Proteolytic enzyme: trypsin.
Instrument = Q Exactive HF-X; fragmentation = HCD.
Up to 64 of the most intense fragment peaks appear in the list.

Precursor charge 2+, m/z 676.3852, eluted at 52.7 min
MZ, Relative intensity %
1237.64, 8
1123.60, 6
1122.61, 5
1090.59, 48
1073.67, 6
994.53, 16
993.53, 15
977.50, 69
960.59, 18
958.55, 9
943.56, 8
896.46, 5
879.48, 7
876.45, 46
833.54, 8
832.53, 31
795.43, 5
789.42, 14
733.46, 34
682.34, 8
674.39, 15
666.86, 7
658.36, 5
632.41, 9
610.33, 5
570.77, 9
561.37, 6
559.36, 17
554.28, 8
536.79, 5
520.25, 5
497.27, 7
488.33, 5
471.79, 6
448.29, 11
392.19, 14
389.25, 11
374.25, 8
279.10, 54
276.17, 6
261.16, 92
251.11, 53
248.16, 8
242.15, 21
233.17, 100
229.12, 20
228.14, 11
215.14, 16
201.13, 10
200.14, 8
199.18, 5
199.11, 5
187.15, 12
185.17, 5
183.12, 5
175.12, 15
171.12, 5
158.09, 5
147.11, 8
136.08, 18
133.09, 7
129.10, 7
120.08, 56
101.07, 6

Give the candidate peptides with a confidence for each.
DYLQVTALTVTK
Confidence: secure, 99%

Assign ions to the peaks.
Imm-Q	101.07
y1-H2O	129.10
Imm-Y	136.08
y1	147.11
y2	248.16
a2	251.11
b2	279.10
b3	392.19
y4	448.29
y9-H2O^2+	471.79
b4	520.25
y5	561.37
y6	632.41
y7	733.46
y8	832.53
y9-NH3	943.56
y9	960.59
y10	1073.67

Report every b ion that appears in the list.
b2, b3 and b4.

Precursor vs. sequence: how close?
The expected m/z is 676.3770, making the error +12.1 ppm.

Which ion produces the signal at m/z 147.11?
m/z 147.11 is due to y1, that is, the last residue (K), charge 1+.

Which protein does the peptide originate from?
Aminopyrimidine aminohydrolase (tenA, A0AB35G1P1, Leuconostoc gelidum), residues 50 to 61 (other genes whose proteins hold it: 1).